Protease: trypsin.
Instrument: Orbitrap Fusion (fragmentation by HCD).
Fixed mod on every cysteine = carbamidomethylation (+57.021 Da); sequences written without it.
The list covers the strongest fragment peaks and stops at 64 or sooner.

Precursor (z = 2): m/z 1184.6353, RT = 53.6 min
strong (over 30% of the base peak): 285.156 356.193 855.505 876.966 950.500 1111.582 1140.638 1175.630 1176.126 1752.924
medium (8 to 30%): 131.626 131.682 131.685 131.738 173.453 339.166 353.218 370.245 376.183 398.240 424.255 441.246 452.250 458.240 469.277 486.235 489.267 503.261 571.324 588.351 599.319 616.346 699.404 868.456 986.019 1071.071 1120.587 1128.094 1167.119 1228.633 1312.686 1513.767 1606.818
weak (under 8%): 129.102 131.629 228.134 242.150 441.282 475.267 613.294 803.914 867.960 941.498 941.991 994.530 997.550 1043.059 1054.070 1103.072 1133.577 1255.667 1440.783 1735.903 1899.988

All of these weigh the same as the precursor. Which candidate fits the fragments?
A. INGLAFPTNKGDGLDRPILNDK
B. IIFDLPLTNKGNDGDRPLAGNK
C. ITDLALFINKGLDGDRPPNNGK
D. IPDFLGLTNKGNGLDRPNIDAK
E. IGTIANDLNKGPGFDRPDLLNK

A
Ion types: b and y; matched: 24 for A, 4 for B, 2 for C, 3 for D and 5 for E.

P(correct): 99%
Annotation: 1176.126 = precursor-NH3++, 876.966 = y16++, 1111.582 = b21++, 1752.924 = y16+, 1140.638 = y10+, 855.505 = y7+, 285.156 = b3+, 356.193 = int. NGLA, 950.500 = y17++, 1175.630 = precursor-H2O++, 1312.686 = y12+, 1228.633 = b12+, 986.019 = y18++, 1071.071 = y20++, 441.246 = int. PTNK, 699.404 = y6+, 1513.767 = b15+, 588.351 = a6+, 599.319 = b6-NH3+, 452.250 = b5-NH3+, 1128.094 = y21++, 616.346 = b6+, 376.183 = y3+, 489.267 = y4+, 469.277 = b5+, 868.456 = y16-NH3++, 370.245 = a4+, 398.240 = b4+, 228.134 = b2+, 1103.072 = b21-NH3++, 441.282 = a5+, 1440.783 = y13+, 867.960 = y16-H2O++, 1899.988 = y17+, 1054.070 = b20++, 1735.903 = y16-NH3+, 941.991 = y17-NH3++, 242.150 = int. GLA, 613.294 = int. PTNKGD, 1255.667 = y11+, 129.102 = y1-H2O+, 941.498 = y17-H2O++